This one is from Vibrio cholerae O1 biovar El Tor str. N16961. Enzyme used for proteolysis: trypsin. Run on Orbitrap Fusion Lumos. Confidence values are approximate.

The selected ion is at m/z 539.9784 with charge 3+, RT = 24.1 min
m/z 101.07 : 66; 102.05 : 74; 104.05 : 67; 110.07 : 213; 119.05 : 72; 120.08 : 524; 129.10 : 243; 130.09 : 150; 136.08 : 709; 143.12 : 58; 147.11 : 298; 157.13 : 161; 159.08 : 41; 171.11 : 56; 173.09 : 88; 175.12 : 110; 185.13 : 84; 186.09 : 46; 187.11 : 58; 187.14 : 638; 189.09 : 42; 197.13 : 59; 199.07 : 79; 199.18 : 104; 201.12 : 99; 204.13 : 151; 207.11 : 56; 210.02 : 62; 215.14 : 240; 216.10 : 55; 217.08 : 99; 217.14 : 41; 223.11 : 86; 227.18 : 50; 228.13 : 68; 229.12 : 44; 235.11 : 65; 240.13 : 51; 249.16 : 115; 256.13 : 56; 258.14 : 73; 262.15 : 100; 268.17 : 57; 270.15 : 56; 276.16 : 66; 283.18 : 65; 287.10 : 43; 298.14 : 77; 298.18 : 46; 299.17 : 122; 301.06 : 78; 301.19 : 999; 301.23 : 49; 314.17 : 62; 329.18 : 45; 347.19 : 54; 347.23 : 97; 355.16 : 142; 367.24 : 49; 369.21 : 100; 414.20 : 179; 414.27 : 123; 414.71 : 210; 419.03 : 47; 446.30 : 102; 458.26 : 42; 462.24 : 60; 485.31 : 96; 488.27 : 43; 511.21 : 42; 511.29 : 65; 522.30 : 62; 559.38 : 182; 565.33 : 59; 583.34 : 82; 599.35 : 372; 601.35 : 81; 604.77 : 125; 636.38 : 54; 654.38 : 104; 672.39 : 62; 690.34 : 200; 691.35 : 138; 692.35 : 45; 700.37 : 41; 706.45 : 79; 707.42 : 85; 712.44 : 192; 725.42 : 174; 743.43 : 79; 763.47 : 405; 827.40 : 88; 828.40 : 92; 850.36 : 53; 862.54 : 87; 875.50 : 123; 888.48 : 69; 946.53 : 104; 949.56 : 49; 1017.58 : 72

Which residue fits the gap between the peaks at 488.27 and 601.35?
Difference 113.08, in line with leucine or isoleucine (L/I) (residue mass 113.08).

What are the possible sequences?
TLTATLAAYLNALPGK (0.99)

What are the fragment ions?
301.19 (y3), 136.08 (immonium Y), 187.14 (a2), 599.35 (y6), 147.11 (y1), 129.10 (y1-H2O), 215.14 (b2), 712.44 (y7), 725.42 (b8-H2O), 157.13 (internal LA-CO), 204.13 (y2), 130.09 (y1-NH3), 414.27 (y4), 875.50 (y8), 654.38 (b7-H2O), 946.53 (y9), 369.21 (b4-H2O), 485.31 (y5), 173.09 (internal TA), 185.13 (internal LA), 583.34 (b6-H2O), 601.35 (b6), 743.43 (b8), 1017.58 (y10), 888.48 (b9-H2O), 228.13 (internal LN), 283.18 (y3-H2O), 235.11 (internal AY), 672.39 (b7), 462.24 (internal AYLN), 197.13 (b2-H2O), 187.11 (y2-NH3), 268.17 (internal LPG), 207.11 (internal AY-CO), 186.09 (internal NA), 298.18 (b3-H2O), 488.27 (b5)

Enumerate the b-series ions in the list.
b2, b5, b6, b7 and b8.

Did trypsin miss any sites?
It has none.

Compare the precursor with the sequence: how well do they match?
By calculation the m/z is 539.9785, which means an error of -0.2 ppm.

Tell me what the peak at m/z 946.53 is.
Assignment for m/z 946.53: y9, i.e. the last 9 residues (AYLNALPGK), charge 1+.